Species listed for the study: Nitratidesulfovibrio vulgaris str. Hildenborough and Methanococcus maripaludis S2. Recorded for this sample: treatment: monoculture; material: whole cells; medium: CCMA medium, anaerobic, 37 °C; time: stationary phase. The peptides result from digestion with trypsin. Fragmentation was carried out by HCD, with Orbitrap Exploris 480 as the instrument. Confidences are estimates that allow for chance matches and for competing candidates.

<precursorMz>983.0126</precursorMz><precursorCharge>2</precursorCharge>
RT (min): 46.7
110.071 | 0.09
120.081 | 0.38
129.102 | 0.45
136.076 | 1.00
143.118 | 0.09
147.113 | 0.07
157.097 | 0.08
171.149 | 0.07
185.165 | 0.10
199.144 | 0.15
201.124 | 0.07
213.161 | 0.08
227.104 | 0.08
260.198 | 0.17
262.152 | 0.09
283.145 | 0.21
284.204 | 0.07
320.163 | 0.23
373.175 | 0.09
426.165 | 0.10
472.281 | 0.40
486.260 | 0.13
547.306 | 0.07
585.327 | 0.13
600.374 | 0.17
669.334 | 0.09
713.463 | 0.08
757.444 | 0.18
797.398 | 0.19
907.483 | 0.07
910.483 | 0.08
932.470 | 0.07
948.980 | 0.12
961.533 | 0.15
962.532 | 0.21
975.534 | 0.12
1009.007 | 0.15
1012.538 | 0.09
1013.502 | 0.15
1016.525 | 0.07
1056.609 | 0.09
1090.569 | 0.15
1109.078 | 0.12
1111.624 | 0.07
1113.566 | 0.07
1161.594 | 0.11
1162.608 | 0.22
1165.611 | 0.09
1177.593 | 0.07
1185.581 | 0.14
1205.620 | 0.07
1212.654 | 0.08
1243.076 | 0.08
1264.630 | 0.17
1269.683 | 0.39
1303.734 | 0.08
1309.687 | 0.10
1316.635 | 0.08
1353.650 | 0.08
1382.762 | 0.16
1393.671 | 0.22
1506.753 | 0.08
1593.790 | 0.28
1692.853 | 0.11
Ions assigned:
y2 +SR	262.15
y4 +WV	547.31
y6 +PI	757.44
y8 +GF	961.53
y9 +E	1090.57
y10 +A	1161.59
b2 +VV	199.14
y13-H2O	1506.75
a2	171.15
immonium F	120.08
Peptide: VVIEDTFAEGFPIWVSR (fairly high)
Formula: C93H137N21O26
Cleavages seen: 7 of 16
Source protein: Formylmethanofuran--tetrahydromethanopterin formyltransferase (ftr, Q6LWU5)
Order not fixed by the main ion series: I3-F7, G10-F11, P12-I13, W14-V15, S16-R17